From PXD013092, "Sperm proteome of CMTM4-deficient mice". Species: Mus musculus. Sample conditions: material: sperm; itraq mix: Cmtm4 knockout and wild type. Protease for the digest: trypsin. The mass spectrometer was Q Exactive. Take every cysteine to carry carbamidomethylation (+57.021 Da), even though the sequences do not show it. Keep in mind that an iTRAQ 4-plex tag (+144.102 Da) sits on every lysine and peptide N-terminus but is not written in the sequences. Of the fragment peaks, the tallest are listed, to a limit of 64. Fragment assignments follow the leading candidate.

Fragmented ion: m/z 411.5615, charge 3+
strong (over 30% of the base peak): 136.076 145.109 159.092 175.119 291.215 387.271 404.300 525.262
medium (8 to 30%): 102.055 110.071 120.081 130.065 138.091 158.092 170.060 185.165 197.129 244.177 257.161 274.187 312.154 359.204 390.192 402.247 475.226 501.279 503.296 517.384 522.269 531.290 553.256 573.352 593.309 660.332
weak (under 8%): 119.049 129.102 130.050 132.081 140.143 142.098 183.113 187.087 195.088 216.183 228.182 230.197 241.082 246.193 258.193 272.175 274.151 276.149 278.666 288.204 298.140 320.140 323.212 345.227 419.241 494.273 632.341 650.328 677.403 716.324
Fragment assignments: 159.092 imm(W), 175.119 y1, 387.271 y3, 145.109 intact tag, 274.187 y2, 573.352 y4, 531.290 b4, 102.055 imm(E), 244.177 b1, 402.247 b3, 158.092 y1-NH3, 660.332 b5, 503.296 a4, 257.161 y2-NH3, 216.183 a1, 345.227 b2, 632.341 a5, 278.666 y4-NH3++
Match: VTGEEWLVR
How sure: very strong
Modifications: only the fixed ones | Elemental formula: C53[13C]3H89N14[15N]O16 | Intensity explained: 37% | Backbone bonds with an ion: 8 of 8 | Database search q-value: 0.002 | Protein match: Major vault protein (Mvp, Q9EQK5) | Organism: Mus musculus | Precursor neutral mass: 1231.663 Da